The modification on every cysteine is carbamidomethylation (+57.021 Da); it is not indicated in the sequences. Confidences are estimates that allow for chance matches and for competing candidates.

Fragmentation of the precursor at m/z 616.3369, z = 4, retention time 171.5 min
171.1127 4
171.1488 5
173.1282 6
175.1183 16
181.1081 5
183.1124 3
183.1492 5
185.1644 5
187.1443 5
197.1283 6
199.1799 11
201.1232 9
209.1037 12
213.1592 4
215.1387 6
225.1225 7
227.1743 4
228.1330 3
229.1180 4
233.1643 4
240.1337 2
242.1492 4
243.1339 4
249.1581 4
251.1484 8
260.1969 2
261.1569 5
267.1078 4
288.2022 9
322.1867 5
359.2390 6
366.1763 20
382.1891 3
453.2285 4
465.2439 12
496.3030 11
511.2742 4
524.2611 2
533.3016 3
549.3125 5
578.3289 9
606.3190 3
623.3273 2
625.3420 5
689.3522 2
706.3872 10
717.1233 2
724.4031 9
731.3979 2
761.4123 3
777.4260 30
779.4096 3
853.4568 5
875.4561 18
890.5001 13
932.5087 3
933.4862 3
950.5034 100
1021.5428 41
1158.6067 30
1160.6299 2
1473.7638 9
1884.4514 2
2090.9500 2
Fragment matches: 950.5034 = y8; 1021.5428 = y9; 777.4260 = b7; 1158.6067 = y10; 366.1763 = b3; 175.1183 = y1; 890.5001 = b8; 209.1037 = HA internal; 465.2439 = b4; 496.3030 = y4; 706.3872 = b6; 201.1232 = a2; 1473.7638 = y13; 288.2022 = y2; 724.4031 = y6; 578.3289 = b5; 251.1484 = LH internal; 359.2390 = y3; 181.1081 = HA-CO internal; 625.3420 = y5; 322.1867 = LHA internal; 185.1644 = VI-CO internal; 853.4568 = y7; 511.2742 = y9++; 213.1592 = VI internal; 242.1492 = IQ internal; 453.2285 = AMLH internal; 171.1127 = VA internal; 229.1180 = b2; 267.1078 = EH internal; 382.1891 = MLH internal; 933.4862 = y8-NH3; 689.3522 = b6-NH3
Top candidate: VEHVIQALVAMLHAPEVEHALR
Probability correct: 99%
Precursor error: -3.2 ppm; Explained intensity: 75%; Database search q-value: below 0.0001; Taxon: Schistosoma mansoni; Observed mass: 2461.318 Da

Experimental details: Biological source: Schistosoma mansoni. The sample: material: male posterior third (back end); time: adult, 45 days after mouse infection; sex: male. Digest: trypsin.